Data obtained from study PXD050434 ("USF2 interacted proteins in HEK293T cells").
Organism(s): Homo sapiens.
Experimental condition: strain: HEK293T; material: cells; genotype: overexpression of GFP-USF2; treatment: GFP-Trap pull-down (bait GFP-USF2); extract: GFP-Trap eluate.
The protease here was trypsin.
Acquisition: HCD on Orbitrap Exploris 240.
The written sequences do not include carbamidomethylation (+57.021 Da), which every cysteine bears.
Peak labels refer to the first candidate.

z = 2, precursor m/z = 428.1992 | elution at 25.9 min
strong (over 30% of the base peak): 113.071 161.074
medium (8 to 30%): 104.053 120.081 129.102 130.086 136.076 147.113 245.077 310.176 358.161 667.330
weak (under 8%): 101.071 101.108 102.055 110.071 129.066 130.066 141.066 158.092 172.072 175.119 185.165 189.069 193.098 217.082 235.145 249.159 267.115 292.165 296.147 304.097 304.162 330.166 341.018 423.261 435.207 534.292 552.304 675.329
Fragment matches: 101.108 is immonium K, 102.055 is immonium E, 104.053 is immonium M, 129.102 is y1-H2O+, 130.086 is y1-NH3+, 136.076 is immonium Y, 147.113 is y1+, 161.074 is a2+, 189.069 is b2+, 217.082 is DE-CO internal, 245.077 is DE internal, 292.165 is y2-H2O+, 304.097 is b3+, 310.176 is y2+, 358.161 is DEL internal, 423.261 is y3+, 534.292 is y4-H2O+, 552.304 is y4+, 667.330 is y5+
Best candidate: GMDELYK - 99%
Mods: none
Elemental formula: C37H58N8O13S
Calculated monoisotopic mass: 854.3844 Da
Precursor error: -0.7 ppm
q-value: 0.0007
Protein: Green fluorescent protein (GFP, P42212)
Position in protein: 232-238
Taxon: Aequorea victoria
Measured neutral mass: 854.384 Da
Specificity: one end was not made by the enzyme